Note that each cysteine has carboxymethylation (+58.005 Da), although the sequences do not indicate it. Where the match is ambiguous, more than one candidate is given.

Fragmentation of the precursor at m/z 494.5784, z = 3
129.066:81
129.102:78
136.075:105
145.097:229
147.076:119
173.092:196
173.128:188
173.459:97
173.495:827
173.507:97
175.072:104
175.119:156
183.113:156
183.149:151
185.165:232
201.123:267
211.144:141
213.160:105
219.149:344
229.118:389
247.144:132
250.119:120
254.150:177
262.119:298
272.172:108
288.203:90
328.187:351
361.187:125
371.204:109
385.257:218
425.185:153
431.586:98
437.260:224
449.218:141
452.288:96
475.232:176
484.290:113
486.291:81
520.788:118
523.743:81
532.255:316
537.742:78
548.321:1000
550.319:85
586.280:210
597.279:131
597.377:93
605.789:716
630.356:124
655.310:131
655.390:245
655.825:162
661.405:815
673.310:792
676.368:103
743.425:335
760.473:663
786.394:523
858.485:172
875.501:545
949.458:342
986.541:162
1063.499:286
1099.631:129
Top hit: ATVFNYLSHCIR 99%
Modified residues: only the fixed ones
Monoisotopic mass: 1480.7133 Da
Precursor error: +0.1 ppm
Explained intensity: 32%
Bond coverage: 10 of 11
Order not shown by the fragments: A1-T2
Matched peaks:
y5 673.310
y9++ 605.789
y6 786.394
y7 949.458
y8++ 532.255
y8 1063.499
a2 145.097
y4 586.280
b2 173.092
b3-H2O 254.150
y7++ 475.232
y1 175.119
internal FNY 425.185
y3 449.218
y9-NH3++ 597.279
internal VFN 361.187
immonium Y 136.075
y2 288.203
y8-NH3++ 523.743
Probable co-eluting peptide: IDVLYLPR, 2+, precursor 494.79. Ions: b2 229.118, y2 272.172, b3 328.187, y3 385.257, y4 548.321, y5 661.405, y6 760.473, y7 875.501

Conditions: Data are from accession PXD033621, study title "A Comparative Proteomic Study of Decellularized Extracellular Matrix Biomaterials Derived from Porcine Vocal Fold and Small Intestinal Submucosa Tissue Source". In terms of species, the sample is from Sus scrofa. Recorded for this sample: material: vocal fold; treatment: native (not decellularized). Cleaved with trypsin. The instrument used was Orbitrap Fusion.